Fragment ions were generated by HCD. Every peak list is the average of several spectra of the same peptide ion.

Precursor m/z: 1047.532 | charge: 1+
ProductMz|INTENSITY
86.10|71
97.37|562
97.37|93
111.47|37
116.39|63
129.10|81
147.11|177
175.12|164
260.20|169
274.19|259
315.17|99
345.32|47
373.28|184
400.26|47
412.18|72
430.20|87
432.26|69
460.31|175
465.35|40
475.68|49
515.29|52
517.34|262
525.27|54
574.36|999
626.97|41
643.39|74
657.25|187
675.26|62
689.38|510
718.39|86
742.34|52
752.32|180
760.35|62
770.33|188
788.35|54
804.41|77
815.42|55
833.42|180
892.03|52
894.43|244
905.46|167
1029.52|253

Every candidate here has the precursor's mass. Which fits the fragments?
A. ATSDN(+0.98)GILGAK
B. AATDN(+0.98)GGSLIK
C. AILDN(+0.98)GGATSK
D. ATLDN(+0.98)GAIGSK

B, sequence AATDN(+0.98)GGSLIK. Ion matches (b and y): 1 for A, 11 for B, 1 for C and 1 for D.

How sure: 99%
Annotated peaks: 147.11 y1; 260.20 y2; 373.28 y3; 460.31 y4; 517.34 y5; 574.36 y6; 689.38 y7; 804.41 y8; 905.46 y9; 675.26 b8; 788.35 b9; 129.10 y1-18; 657.25 b8-18; 770.33 b9-18; 760.35 a9; 1029.52 precursor-18; 315.17 internal-GGSL; 86.10 imm. L/I